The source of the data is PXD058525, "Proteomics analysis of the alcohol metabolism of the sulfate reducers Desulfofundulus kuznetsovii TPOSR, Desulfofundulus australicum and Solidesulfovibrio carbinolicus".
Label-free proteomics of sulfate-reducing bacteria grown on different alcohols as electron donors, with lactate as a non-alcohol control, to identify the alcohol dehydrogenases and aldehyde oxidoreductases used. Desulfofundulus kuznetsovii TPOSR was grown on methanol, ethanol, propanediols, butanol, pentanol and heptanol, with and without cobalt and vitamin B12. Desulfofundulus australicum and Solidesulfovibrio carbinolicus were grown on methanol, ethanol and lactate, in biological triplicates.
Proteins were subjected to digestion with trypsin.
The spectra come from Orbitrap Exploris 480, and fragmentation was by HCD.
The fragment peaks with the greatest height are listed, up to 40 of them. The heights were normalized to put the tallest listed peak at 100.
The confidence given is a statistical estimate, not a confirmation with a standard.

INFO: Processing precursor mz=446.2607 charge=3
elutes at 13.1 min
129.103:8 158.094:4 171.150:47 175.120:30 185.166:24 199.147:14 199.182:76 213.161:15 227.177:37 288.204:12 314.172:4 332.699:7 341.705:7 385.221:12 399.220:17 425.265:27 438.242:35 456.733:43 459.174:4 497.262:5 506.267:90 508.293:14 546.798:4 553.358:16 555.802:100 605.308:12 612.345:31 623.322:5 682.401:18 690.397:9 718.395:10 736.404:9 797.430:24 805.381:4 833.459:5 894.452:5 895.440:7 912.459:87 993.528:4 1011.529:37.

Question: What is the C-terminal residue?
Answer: R, arginine.

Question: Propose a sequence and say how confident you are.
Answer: {"ILVVDDEKHIR": "99%"}

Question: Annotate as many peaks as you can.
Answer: 158.09 (y1-NH3) | 171.15 (int(VV-CO)) | 175.12 (y1) | 185.17 (int(LV-CO)) | 199.15 (int(VV)) | 199.18 (a2) | 213.16 (int(LV)) | 227.18 (b2) | 288.20 (y2) | 314.17 (int(VVD)) | 332.70 (y5-H2O++) | 341.71 (y5++) | 399.22 (y6++) | 425.27 (y3) | 456.73 (y7++) | 459.17 (int(VDDE)) | 497.26 (y8-H2O++) | 506.27 (y8++) | 508.29 (int(EKHI)) | 546.80 (y9-H2O++) | 553.36 (y4) | 555.80 (y9++) | 612.35 (y10++) | 682.40 (y5) | 797.43 (y6) | 894.45 (y7-H2O) | 895.44 (y7-NH3) | 912.46 (y7) | 1011.53 (y8)

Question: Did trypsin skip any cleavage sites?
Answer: Cleavage was missed after K8, for a total of 1.